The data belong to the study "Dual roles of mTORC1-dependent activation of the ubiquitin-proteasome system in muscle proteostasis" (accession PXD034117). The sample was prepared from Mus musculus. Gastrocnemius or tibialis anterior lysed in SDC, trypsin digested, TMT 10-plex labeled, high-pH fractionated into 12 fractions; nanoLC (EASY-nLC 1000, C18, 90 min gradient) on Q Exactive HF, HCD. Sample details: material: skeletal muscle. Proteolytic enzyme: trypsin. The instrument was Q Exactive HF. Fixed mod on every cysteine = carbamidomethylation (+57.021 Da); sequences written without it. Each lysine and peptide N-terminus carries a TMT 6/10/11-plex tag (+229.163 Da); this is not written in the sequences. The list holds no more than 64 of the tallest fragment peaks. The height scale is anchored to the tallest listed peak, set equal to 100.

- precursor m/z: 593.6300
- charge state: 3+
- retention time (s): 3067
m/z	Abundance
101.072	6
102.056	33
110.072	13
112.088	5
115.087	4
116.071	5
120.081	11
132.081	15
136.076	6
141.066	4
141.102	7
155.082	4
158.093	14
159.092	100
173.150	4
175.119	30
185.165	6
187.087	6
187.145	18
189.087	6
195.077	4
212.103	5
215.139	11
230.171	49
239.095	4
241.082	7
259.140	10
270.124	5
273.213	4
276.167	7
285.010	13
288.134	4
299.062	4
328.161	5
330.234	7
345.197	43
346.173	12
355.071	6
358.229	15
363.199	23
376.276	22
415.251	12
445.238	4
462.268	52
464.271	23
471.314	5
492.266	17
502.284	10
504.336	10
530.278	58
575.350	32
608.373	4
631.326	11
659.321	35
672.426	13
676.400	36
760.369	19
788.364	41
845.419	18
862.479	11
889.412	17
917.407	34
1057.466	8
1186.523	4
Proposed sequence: QGDEEEWTIVSTR
Certainty: 99%
Mods: only the fixed ones
Molecular formula: C73[13C]4H120N19[15N]O28
Calculated monoisotopic mass: 1777.8685 Da
Matched intensity: 71%
Taxon: Mus musculus
Measured neutral mass: 1777.868 Da
Stretches of unproven order: none
Annotation: 101.072 = imm Q, 102.056 = imm E, 112.088 = imm R-NH3, 158.093 = y1-NH3, 159.092 = imm W, 175.119 = y1, 187.145 = internal TI-CO, 189.087 = internal ST, 215.139 = internal TI, 230.171 = cleaved tag, 259.140 = y2-NH3, 270.124 = internal WT-H2O, 276.167 = y2, 288.134 = internal WT, 330.234 = a1, 346.173 = y3-NH3, 358.229 = b1, 363.199 = y3, 415.251 = b2, 445.238 = y4-NH3, 462.268 = y4, 502.284 = a3, 530.278 = b3, 575.350 = y5, 631.326 = a4, 659.321 = b4, 676.400 = y6, 760.369 = a5, 788.364 = b5, 862.479 = y7, 889.412 = a6, 917.407 = b6, 1186.523 = b8-H2O